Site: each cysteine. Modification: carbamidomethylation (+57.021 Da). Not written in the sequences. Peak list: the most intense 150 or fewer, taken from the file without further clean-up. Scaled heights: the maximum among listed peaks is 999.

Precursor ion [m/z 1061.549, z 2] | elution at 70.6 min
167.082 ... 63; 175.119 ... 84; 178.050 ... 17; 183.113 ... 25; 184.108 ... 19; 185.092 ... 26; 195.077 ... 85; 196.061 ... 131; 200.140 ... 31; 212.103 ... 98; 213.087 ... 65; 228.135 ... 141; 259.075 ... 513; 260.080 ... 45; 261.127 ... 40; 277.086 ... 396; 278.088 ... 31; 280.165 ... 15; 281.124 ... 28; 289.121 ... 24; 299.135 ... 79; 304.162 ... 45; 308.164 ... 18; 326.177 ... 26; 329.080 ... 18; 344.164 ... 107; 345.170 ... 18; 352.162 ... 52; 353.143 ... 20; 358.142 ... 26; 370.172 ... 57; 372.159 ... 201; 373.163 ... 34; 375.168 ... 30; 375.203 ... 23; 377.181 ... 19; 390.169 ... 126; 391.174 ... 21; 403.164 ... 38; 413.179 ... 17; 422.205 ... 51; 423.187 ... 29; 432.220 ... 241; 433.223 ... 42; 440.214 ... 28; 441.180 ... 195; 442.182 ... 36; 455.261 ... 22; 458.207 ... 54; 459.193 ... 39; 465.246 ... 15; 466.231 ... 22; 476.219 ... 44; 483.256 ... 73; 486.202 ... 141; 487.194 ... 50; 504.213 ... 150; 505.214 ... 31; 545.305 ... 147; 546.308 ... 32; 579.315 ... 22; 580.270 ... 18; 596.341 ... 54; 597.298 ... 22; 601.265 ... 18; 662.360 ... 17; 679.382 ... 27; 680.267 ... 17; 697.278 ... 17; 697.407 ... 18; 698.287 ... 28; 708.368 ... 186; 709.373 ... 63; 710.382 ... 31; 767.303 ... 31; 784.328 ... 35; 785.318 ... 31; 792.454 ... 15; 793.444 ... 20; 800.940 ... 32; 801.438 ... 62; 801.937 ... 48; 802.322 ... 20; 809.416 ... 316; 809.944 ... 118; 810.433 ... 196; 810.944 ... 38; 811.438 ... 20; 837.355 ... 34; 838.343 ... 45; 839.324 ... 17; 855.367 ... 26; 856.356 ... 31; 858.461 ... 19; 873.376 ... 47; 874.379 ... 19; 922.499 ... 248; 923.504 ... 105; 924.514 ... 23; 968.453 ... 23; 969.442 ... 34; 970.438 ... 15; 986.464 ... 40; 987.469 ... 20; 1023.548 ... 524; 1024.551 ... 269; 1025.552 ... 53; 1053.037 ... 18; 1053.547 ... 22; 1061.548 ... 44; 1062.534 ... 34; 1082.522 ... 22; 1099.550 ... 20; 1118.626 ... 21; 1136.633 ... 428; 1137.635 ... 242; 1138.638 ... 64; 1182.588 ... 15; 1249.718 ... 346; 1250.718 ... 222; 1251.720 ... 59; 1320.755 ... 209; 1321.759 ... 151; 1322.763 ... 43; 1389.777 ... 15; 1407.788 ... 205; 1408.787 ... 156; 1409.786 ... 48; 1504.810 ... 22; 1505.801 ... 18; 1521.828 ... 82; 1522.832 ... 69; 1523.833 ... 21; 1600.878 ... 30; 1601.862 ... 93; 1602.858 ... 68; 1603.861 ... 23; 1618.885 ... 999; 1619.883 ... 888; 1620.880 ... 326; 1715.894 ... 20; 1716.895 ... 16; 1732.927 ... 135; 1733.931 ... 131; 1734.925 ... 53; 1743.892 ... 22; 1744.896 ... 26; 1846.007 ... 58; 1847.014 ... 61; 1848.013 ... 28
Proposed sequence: EM(ox)LNPNSALLTLTYLGAER
Probability correct: 99%
Bonds covered: 17 of 18 | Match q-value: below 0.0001 | Protein: Enoyl-[acyl-carrier-protein] reductase [NADH] (fabI, A0A6L9JFZ7) | Residues: 133-151 | Species: Photorhabdus laumondii | Residues the ladder does not order: E1-M2
Identified fragments:
mz,ion
175.12,y1
304.16,y2
375.20,y3
432.22,y4
545.31,y5
708.37,y6
809.42,y7
922.50,y8
1023.55,y9
1136.63,y10
1249.72,y11
1320.76,y12
1407.79,y13
1521.83,y14
1618.89,y15
809.94,y15(2+)
1732.93,y16
1846.01,y17
277.09,b2
390.17,b3
504.21,b4
601.27,b5
873.38,b8
986.46,b9
1099.55,b10
1118.63,y10-H2O
1389.78,y13-H2O
1504.81,y14-NH3
1600.88,y15-H2O
1601.86,y15-NH3
800.94,y15-H2O(2+)
801.44,y15-NH3(2+)
1715.89,y16-NH3
213.09,b2-CH4SO
259.08,b2-H2O
326.18,b3-CH4SO
372.16,b3-H2O
440.21,b4-CH4SO
486.20,b4-H2O
698.29,b6-NH3
784.33,b7-H2O
785.32,b7-NH3
855.37,b8-H2O
856.36,b8-NH3
968.45,b9-H2O
969.44,b9-NH3
1082.52,b10-NH3
1182.59,b11-H2O
476.22,a4
1053.04,p-NH3(2+)
1061.55,p(2+)
184.11,internal NP-CO
200.14,internal LN-CO
212.10,internal NP
228.14,internal LN
261.13,internal M(ox)L
281.12,internal PNS-H2O
299.14,internal PNS
370.17,internal PNSA
375.17,internal M(ox)LN
413.18,internal NPNS
483.26,internal PNSAL
596.34,internal PNSALL
260.08,b2-H2O iso1
278.09,b2 iso1
373.16,b3-H2O iso1
391.17,b3 iso1
433.22,y4 iso1
505.21,b4 iso1
546.31,y5 iso1
709.37,y6 iso1
710.38,y6 iso2
801.94,y15-NH3(2+) iso1
810.43,y15(2+) iso1
810.94,y15(2+) iso2
811.44,y15(2+) iso3
874.38,b8 iso1
923.50,y8 iso1
924.51,y8 iso2
970.44,b9-NH3 iso1
987.47,b9 iso1
1024.55,y9 iso1
1025.55,y9 iso2
1053.55,p-NH3(2+) iso1
1137.64,y10 iso1
1138.64,y10 iso2
1250.72,y11 iso1
1251.72,y11 iso2
1321.76,y12 iso1
1322.76,y12 iso2
1408.79,y13 iso1
1409.79,y13 iso2
1505.80,y14-NH3 iso1
1522.83,y14 iso1
1523.83,y14 iso2
1602.86,y15-NH3 iso1
1603.86,y15-NH3 iso2
1619.88,y15 iso1
1620.88,y15 iso2
1716.90,y16-NH3 iso1
1733.93,y16 iso1
1734.93,y16 iso2
1847.01,y17 iso1
1848.01,y17 iso2

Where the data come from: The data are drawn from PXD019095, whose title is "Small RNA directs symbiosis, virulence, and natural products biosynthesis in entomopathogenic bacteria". Sample species: Photorhabdus laumondii. Enzymatic digestion was performed using trypsin. Mass spectrometer: Q Exactive.